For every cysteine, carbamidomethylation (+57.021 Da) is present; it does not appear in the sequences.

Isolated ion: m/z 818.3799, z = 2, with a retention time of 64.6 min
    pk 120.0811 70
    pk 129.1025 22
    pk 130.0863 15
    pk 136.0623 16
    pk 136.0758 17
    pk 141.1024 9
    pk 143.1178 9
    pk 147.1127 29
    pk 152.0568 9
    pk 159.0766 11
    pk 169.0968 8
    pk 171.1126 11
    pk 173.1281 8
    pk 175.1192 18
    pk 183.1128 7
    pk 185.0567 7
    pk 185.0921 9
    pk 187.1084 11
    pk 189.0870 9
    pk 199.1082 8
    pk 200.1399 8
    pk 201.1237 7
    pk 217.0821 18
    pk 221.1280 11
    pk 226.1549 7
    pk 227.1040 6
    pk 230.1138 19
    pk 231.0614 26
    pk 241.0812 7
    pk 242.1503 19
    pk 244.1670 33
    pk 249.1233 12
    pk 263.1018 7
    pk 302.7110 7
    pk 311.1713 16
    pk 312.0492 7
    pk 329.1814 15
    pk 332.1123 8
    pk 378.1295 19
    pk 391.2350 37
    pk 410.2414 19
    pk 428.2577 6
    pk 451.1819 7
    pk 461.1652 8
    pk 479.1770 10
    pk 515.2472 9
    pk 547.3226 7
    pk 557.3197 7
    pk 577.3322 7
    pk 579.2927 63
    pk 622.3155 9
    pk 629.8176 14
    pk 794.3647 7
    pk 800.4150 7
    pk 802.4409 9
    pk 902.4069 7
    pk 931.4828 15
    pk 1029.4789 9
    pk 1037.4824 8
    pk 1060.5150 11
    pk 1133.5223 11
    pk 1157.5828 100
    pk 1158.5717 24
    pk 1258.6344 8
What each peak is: 147.1127 -> y1 +K | 802.4409 -> y6 | 931.4828 -> y7 +E | 1157.5828 -> y9 +PE | 579.2927 -> y9^2 | 1258.6344 -> y10 +T | 629.8176 -> y10^2 | 231.0614 -> b2 +N[Deamidated]D | 378.1295 -> b3 +F | 479.1770 -> b4 +T | 129.1025 -> y1-H2O | 130.0863 -> y1-NH3 | 461.1652 -> b4-H2O | 451.1819 -> a4 | 171.1126 -> internal TP-CO | 199.1082 -> internal TP | 221.1280 -> internal FT-CO | 227.1040 -> internal PE | 242.1503 -> internal QI | 249.1233 -> internal FT | 263.1018 -> internal DF | 120.0811 -> imm F
Best candidate: N[Deamidated]DFTPEEEEQIRK, almost certain
Calculated monoisotopic mass: 1634.7424 Da
Explained intensity: 50%
Protein match: Skp1-related protein (skr-1, G5ECU1)
Organism: Caenorhabditis elegans
Precursor neutral mass: 1634.745 Da

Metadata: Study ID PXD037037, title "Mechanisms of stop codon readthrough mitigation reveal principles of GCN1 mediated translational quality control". Organisms in this study: Caenorhabditis elegans and Homo sapiens. The peptides come from proteins digested with trypsin. Spectra were acquired by HCD fragmentation; the instrument was Q Exactive HF.